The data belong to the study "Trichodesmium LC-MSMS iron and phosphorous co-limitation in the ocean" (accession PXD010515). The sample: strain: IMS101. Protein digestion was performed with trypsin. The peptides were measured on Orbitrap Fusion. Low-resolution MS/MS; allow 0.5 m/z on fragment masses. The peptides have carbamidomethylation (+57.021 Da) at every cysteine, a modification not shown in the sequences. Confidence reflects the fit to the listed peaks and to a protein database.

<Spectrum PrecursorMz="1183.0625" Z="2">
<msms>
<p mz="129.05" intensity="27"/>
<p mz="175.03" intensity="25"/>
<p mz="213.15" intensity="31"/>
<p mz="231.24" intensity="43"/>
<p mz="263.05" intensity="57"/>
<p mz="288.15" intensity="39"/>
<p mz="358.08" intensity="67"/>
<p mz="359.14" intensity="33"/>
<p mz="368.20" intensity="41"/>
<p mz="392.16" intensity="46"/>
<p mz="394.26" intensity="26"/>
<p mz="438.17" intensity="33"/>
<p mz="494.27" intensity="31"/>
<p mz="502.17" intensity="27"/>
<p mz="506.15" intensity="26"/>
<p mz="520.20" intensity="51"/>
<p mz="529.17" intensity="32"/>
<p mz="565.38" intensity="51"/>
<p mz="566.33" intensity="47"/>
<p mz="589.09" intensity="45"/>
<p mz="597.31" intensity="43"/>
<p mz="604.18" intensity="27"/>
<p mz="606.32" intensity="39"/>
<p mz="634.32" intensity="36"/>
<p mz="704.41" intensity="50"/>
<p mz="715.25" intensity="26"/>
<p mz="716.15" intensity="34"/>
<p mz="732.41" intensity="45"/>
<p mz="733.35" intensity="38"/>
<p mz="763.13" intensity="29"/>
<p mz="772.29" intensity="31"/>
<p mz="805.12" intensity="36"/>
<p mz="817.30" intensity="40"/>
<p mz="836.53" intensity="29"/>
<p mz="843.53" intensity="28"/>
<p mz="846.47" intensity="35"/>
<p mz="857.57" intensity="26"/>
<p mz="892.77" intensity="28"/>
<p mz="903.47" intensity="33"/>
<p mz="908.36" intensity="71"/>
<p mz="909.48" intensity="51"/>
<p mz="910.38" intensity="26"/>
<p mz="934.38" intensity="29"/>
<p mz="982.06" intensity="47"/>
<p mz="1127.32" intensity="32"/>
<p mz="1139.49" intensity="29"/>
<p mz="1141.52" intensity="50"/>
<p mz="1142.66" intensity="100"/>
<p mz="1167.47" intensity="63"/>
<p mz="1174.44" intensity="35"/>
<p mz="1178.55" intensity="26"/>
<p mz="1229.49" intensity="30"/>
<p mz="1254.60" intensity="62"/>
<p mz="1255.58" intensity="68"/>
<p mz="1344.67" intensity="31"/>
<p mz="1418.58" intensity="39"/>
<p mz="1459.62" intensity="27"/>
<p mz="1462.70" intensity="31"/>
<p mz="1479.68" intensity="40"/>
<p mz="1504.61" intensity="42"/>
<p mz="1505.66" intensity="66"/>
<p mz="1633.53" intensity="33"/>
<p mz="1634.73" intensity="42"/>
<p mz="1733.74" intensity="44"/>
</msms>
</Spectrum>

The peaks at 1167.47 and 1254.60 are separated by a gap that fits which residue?
The separation is 87.13, consistent with serine (S) at residue mass 87.03.

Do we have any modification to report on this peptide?
Negative.

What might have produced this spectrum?
KFDELVESYSGSDLTEYNLR
Assignment confidence: 0.99

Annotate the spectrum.
175.03 is y1, 288.15 is y2, 565.38 is y4, 908.36 is y7, 1167.47 is y10, 1254.60 is y11, 1504.61 is y13, 1633.53 is y14, 817.30 is y14²⁺, 520.20 is b4, 732.41 is b6, 1255.58 is b11, 836.53 is b15²⁺, 502.17 is b4-H2O, 715.25 is b6-NH3, 843.53 is b7-H2O, 704.41 is a6, 909.48 is y7 13C